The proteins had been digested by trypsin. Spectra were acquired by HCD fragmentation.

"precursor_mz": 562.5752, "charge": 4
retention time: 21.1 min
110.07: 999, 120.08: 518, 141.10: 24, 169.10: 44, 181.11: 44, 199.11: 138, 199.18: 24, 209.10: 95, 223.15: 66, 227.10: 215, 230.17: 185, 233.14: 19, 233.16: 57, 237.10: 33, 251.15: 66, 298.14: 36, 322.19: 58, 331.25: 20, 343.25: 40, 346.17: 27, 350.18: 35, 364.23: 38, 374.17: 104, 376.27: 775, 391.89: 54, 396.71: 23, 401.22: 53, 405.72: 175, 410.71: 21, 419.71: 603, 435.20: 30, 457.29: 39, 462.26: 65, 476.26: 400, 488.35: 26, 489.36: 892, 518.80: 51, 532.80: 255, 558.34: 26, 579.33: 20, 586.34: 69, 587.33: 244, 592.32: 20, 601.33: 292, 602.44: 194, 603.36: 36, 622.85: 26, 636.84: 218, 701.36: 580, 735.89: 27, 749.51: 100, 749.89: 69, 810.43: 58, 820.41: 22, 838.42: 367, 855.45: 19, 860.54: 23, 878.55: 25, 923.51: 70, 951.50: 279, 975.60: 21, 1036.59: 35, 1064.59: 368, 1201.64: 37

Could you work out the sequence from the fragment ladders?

Precursor (4+) at m/z 562.5752: neutral mass 2246.272 Da.

For the y series, read from the C-terminus and start from water plus a proton (19.018):
y1 376.27: +357.25 = K(+229.16)
y2 489.36: +113.09 = L/I
y3 602.44: +113.08 = L/I
y4 749.51: +147.07 = F
y5 878.55: +129.04 = E
y6 975.60: +97.05 = P
Step from the last y ion to MH+: 1271.68 = a gap of unknown composition

b ions in order from the N-terminus, measured from a proton (1.007):
b1 343.25: +342.24 = L/I with the terminal +229.16
b2 457.29: +114.04 = N
b3 586.34: +129.05 = E
b4 701.36: +115.02 = D
b5 838.42: +137.06 = H
b6 951.50: +113.08 = L/I
b7 1064.59: +113.09 = L/I
b8 1201.64: +137.05 = H

Given the precursor mass, the b ion at 1201.64 and the y ion at 975.60 break bonds that are 71.05 apart: A

Match = (tmt)-LNEDHLLHAPEFIIK(tmt), mass (calc.) = 2246.283 Da. The steps do not tell L from I, so the letters chosen there are not shown by the ladders.

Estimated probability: 99%
Explained peaks: 376.27 y1, 489.36 y2, 602.44 y3, 749.51 y4, 878.55 y5, 975.60 y6, 343.25 b1, 457.29 b2, 586.34 b3, 701.36 b4, 838.42 b5, 419.71 b5^2, 951.50 b6, 476.26 b6^2, 1064.59 b7, 532.80 b7^2, 1201.64 b8, 601.33 b8^2, 401.22 b8^3, 636.84 b9^2, 749.89 b11^2, 860.54 y5-H2O, 820.41 b5-H2O, 410.71 b5-H2O^2, 592.32 b8-H2O^2, 558.34 a3, 810.43 a5, 923.51 a6, 1036.59 a7, 141.10 internal AP-CO, 169.10 internal AP, 181.11 internal HA-CO, 199.11 internal PE-CO, 209.10 internal HA, 223.15 internal HL-CO, 227.10 internal PE, 251.15 internal HL, 298.14 internal APE, 322.19 internal LHA, 364.23 internal HLL, 374.17 internal PEF, 435.20 internal HAPE, 110.07 imm(H), 120.08 imm(F), 230.17 intact tag